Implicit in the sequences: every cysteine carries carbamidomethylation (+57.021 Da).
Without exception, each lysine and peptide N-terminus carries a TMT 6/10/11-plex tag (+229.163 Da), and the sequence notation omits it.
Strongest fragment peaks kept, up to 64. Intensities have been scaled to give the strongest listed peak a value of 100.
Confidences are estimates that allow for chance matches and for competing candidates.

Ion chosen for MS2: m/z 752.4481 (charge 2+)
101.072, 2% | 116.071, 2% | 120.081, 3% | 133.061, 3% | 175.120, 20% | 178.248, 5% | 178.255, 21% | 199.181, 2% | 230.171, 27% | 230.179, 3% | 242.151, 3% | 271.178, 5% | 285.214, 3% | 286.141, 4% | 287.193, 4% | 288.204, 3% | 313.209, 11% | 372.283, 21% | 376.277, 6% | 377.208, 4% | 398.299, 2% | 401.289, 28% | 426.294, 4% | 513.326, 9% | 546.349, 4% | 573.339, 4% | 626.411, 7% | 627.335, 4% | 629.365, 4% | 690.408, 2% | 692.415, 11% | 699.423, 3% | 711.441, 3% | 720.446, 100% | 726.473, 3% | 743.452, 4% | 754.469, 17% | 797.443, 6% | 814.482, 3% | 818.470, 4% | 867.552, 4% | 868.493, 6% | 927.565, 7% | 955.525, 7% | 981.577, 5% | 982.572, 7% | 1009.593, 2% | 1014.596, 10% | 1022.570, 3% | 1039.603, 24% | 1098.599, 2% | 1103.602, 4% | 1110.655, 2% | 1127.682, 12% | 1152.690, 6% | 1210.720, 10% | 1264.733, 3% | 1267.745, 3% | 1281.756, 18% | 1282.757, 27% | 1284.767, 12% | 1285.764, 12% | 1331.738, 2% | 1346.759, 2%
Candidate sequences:
- M(ox)ISLQIGDIIR, 99%
Calculated monoisotopic mass: 1502.8693 Da; Precursor mass error: +8.2 ppm; Bond coverage: 9 of 10; From protein: DUF951 domain-containing protein (Dhaf_4938, B8G0J6); Location: 1-11; Observed mass: 1502.882 Da
Interpreted peaks:
175.120	y1
288.204	y2
401.289	y3
573.339	y5
814.482	y7
927.565	y8
1014.596	y9
1127.682	y10
377.208	b1
690.408	b4
818.470	b5
1103.602	b8
271.178	y2-NH3
1110.655	y10-NH3
426.294	b2-CH4SO
513.326	b3-CH4SO
626.411	b4-CH4SO
754.469	b5-CH4SO
867.552	b6-CH4SO
1039.603	b8-CH4SO
1152.690	b9-CH4SO
720.446	precursor-CH4SO++
286.141	internal IGD
101.072	imm Q
230.171	intact tag

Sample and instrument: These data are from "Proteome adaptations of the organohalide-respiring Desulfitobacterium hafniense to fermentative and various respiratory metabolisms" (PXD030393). Sample: Desulfitobacterium hafniense DCB-2. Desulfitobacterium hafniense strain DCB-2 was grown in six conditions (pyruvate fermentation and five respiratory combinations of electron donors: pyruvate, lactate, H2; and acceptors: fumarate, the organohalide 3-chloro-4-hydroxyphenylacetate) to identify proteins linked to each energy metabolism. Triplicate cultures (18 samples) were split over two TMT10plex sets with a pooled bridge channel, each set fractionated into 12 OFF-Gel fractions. The sample: strain: DCB-2; material: cells; extract: OFF-Gel peptide fraction; fraction: 07. The digesting enzyme was trypsin. Peptides were fragmented with HCD and the spectra were recorded on Orbitrap Fusion Lumos.